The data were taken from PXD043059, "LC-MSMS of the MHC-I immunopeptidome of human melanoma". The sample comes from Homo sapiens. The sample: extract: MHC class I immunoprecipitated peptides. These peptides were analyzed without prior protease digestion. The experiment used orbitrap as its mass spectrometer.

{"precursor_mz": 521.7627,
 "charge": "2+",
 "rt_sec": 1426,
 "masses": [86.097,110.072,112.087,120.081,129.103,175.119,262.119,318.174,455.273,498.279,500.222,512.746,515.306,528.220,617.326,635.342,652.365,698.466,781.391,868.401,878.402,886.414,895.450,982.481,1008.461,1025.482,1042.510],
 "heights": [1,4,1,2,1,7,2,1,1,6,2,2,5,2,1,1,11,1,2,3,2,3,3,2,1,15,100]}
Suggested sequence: FNEHPSRR, probability 0.98
Molecular formula: C44H67N17O13
Precursor error: +0.4 ppm
Explained intensity: 26%
Backbone bonds with an ion: 5 of 7
From protein: LIX1-like protein (LIX1L, Q8IVB5)
Observed mass: 1041.511 Da
Peak identities: {"H immonium": 110.072, "R-NH3 immonium": 112.087, "F immonium": 120.081, "y1": 175.119, "b2": 262.119, "y5-NH3²⁺": 318.174, "y4-NH3": 498.279, "y4": 515.306, "b4": 528.220, "y5-NH3": 635.342, "y5": 652.365, "b7": 868.401, "y7": 895.450}